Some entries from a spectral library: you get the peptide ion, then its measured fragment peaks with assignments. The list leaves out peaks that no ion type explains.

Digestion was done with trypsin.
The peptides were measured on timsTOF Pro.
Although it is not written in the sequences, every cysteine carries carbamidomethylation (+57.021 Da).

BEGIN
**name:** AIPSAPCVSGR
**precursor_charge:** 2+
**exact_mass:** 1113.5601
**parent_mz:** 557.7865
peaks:
302.147 -> I=4 <y3-17>,
357.155 -> I=11 <internal-PCV>,
373.681 -> I=3 <y7^2>,
401.212 -> I=3 <y4-17>,
418.236 -> I=2 <y4>,
428.196 -> I=4 <internal-APCV>,
465.727 -> I=3 <y9^2>,
513.211 -> I=3 <internal-PSAPC>,
578.267 -> I=22 <y5>,
658.296 -> I=10 <y6-17>,
675.322 -> I=100 <y6>,
729.335 -> I=5 <y7-17>,
746.361 -> I=23 <y7>,
815.395 -> I=3 <y8-18>,
816.371 -> I=7 <y8-17>,
833.390 -> I=70 <y8>,
912.429 -> I=8 <y9-18>,
930.441 -> I=45 <y9>
END
ID confidence: 99%

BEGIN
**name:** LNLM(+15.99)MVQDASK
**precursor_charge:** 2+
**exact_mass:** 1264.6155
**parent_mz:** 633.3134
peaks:
211.106 -> I=8 <b2-17>,
315.165 -> I=11 <y6-18^2>,
414.196 -> I=10 <internal-VQDA>,
420.208 -> I=33 <y4>,
471.228 -> I=19 <b4-17>,
474.199 -> I=20 <internal-MVQD>,
506.205 -> I=9 <internal-NLM(+15.99)M>,
519.749 -> I=9 <y9^2>,
530.259 -> I=38 <y5-18>,
548.264 -> I=60 <y5>,
601.313 -> I=11 <precursor-64^2>,
647.331 -> I=75 <y6>,
760.361 -> I=10 <y7-18>,
761.343 -> I=11 <y7-17>,
778.374 -> I=93 <y7>,
861.408 -> I=39 <y8-64>,
925.410 -> I=100 <y8>,
974.491 -> I=53 <y9-64>,
1038.493 -> I=48 <y9>
END
ID confidence: 99%

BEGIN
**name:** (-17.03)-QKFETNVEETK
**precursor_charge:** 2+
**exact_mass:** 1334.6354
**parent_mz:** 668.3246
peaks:
222.121 -> I=2 <b2-18>,
240.135 -> I=3 <b2>,
359.191 -> I=7 <y3-18>,
369.190 -> I=12 <b3-18>,
377.204 -> I=5 <y3>,
387.199 -> I=14 <b3>,
498.236 -> I=3 <b4-18>,
506.246 -> I=9 <y4>,
516.244 -> I=11 <b4>,
548.763 -> I=2 <y9^2>,
599.273 -> I=5 <b5-18>,
605.311 -> I=12 <y5>,
659.317 -> I=8 <precursor-18^2>,
719.356 -> I=19 <y6>,
731.338 -> I=7 <b6>,
802.402 -> I=4 <y7-18>,
813.378 -> I=2 <b7-17>,
820.403 -> I=46 <y7>,
830.410 -> I=2 <b7>,
931.436 -> I=13 <y8-18>,
941.452 -> I=3 <b8-18>,
949.445 -> I=25 <y8>,
959.439 -> I=6 <b8>,
1088.475 -> I=2 <b9>,
1096.510 -> I=23 <y9>,
1189.555 -> I=2 <b10>,
1335.636 -> I=100 <precursor>
END
ID confidence: 99%